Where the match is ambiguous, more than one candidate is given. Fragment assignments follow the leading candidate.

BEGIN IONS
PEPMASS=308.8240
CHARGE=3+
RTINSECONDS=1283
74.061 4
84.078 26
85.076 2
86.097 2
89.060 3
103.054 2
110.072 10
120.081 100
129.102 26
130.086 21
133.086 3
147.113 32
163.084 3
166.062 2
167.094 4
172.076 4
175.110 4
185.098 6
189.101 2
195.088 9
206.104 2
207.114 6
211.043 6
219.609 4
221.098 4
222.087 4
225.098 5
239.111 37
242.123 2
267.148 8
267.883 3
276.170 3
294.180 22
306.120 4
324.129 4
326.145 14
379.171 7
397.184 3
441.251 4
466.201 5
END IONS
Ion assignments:
- y1, 147.11
- y1^2, 74.06
- y2, 294.18
- y3, 441.25
- b2, 239.11
- b3, 326.15
- b4, 397.18
- y1-18, 129.10
- y1-17, 130.09
- y2-18, 276.17
- b4-18, 379.17
- b5-18, 466.20
- int HS, 225.10
- imm. H, 110.07
- imm. F, 120.08
Assignment: THSASFFK
P(correct): 0.99
PTMs: none; Molecular formula: C43H61N11O12; Calculated mass: 923.4501 Da; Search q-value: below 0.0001; Neutral mass: 923.450 Da; Stretches of unproven order: T1-H2

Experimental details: Sample origin: Mus musculus. Sample details: strain: C57BL/6J; material: retina; extract: global proteome (no glycan enrichment). The digesting enzyme was trypsin. Acquisition was done on LTQ Orbitrap Velos.